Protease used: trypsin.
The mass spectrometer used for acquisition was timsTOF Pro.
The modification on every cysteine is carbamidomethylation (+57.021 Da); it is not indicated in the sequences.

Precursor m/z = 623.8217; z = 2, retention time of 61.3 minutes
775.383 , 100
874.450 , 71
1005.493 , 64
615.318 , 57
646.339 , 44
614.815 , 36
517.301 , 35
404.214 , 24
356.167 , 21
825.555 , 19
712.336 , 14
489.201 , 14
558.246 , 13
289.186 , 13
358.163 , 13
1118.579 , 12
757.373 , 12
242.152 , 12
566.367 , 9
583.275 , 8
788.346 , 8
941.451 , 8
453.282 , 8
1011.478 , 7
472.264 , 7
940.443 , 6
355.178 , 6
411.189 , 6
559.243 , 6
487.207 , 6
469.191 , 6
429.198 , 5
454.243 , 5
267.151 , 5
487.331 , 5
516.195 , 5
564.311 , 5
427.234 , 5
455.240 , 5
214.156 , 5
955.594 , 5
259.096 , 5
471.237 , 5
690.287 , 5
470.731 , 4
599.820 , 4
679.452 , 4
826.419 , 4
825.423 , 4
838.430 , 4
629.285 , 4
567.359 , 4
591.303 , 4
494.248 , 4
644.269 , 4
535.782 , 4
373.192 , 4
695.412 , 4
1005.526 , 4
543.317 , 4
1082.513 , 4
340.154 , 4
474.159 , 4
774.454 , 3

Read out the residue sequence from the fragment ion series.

At charge 2+, a precursor m/z of 623.8217 gives a neutral mass of 1245.629 Da.

The y ladder begins at 19.018 (water plus a proton) and is read from the C-terminus:
y? 289.186: +270.168 = a gap, not read here
y? 404.214: +115.028 = D
y? 517.301: +113.087 = L/I
y? 646.339: +129.038 = E
y? 775.383: +129.044 = E
y? 874.450: +99.067 = V
y? 1005.493: +131.043 = M
y? 1118.579: +113.086 = L/I
Intact peptide (MH+) less the final y ion: 128.06 = Q

b series, N-terminal end first, starting from the mass of a proton (1.007):
b2 242.152: +241.145 = tentatively L/I + Q, order unknown
b3 373.192: +131.040 = M
b4 472.264: +99.072 = V

The steps fix QLMVEELD<270.168>, where a mass stands for residues that they leave open. Read L as L or I.

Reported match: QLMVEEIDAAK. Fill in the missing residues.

270.168: AAK, 270.169 by calculation
Total: 1245.627 Da calculated, 1245.629 Da from the precursor.

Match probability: 99%
Marked peaks: y7 (775.383) | y8 (874.450) | y9 (1005.493) | precursor-17^2 (615.318) | y6 (646.339) | precursor-18^2 (614.815) | y5 (517.301) | y4 (404.214) | b3-17 (356.167) | b6-18 (712.336) | internal MVEE (489.201) | y3 (289.186) | internal VEE (358.163) | y10 (1118.579) | y7-18 (757.373) | b2 (242.152) | b9-18 (1011.478) | b4 (472.264) | b8-18 (940.443) | b3-18 (355.178) | internal EEID (487.207) | internal EIDA (429.198) | b4-18 (454.243) | b4-17 (455.240) | a2 (214.156) | b7-18 iso1 (826.419) | b7-18 (825.423) | y9-18^2 (494.248) | b3 (373.192) | b10-18 (1082.513)